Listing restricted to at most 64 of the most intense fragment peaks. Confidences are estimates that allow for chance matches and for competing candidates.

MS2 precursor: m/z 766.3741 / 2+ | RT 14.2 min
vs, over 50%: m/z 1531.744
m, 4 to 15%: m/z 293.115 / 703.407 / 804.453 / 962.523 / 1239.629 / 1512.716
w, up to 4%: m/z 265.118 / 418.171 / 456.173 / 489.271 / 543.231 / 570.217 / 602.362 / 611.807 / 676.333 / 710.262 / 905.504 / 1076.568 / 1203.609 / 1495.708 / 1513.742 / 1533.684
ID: YEYNGTTTLNISR
Conf.: confident
Mods: none; Calculated monoisotopic mass: 1530.7314 Da; Precursor mass error: +1.4 ppm; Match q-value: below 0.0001; Protein's organism: Akkermansia muciniphila
Ion assignments:
y4	489.271
y5	602.362
y6	703.407
y7	804.453
y8	905.504
y9	962.523
y10	1076.568
y11	1239.629
b2	293.115
b3	456.173
b4	570.217
y11-NH3^2	611.807
y12-NH3^2	676.333
a2	265.118

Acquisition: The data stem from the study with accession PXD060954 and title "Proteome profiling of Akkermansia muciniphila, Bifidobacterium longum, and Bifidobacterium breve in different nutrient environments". The sample is from Akkermansia muciniphila ATCC BAA-835. The sample: strain: ATCC BAA-835; treatment: monoculture; medium: BHI base medium; material: cell pellet; time: 24 h. Peptides were generated by digestion with trypsin. Mass spectrometer: timsTOF Pro.